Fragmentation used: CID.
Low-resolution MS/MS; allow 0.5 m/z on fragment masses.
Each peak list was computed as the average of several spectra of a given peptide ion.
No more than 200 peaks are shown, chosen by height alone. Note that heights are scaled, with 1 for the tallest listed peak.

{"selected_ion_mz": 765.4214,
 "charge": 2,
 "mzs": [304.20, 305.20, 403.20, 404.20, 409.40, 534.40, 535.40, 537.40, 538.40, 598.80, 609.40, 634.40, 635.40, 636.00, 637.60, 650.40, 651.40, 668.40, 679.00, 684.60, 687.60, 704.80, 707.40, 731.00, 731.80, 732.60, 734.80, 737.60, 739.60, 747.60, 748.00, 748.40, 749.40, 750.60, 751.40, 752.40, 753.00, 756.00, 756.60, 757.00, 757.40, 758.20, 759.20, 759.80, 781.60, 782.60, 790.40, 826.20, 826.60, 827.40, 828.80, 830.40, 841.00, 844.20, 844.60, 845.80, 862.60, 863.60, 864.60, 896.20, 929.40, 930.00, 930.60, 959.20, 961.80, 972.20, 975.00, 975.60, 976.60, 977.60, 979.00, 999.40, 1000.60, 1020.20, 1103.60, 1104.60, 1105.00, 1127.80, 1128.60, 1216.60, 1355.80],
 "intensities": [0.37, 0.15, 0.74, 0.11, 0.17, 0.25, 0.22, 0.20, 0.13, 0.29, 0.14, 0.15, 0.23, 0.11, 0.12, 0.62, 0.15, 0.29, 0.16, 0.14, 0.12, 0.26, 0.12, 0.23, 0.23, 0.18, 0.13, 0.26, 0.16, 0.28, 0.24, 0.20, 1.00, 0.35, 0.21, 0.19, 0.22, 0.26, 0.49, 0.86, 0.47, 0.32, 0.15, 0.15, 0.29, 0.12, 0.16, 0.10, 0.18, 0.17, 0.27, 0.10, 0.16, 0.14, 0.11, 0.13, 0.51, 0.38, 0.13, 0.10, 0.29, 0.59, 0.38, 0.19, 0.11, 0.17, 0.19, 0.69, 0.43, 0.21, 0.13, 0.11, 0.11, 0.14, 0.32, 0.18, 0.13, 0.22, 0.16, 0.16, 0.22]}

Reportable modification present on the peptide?
No, there is none to report.

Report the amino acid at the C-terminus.
R (arginine).

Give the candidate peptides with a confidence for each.
ELALQLINTMVER
Chance of being right: 0.99
Other possibilities: none

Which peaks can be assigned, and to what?
749.40 -> y6, 403.20 -> y3, 975.60 -> y8, 650.40 -> b6-H2O, 862.60 -> y7, 756.60 -> precursor-H2O++, 976.60 -> y8 M+1, 304.20 -> y2, 750.60 -> y6 M+1, 1103.60 -> y9, 668.40 -> b6, 781.60 -> b7, 534.40 -> y4, 635.40 -> y5, 1355.80 -> b12, 537.40 -> b5-H2O, 1104.60 -> y9 M+1, 1216.60 -> y10, 782.60 -> b7 M+1, 404.20 -> y3 M+1

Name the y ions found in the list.
y2, y3, y4, y5, y6, y7, y8, y9 and y10.

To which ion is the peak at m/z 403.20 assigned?
m/z 403.20 is identified as y3, representing the last 3 residues (VER), charge 1+.

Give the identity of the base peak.
Peak at m/z 749.40, assigned y6: the last 6 residues (NTMVER), charge 1+.

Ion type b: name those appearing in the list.
b6, b7 and b12.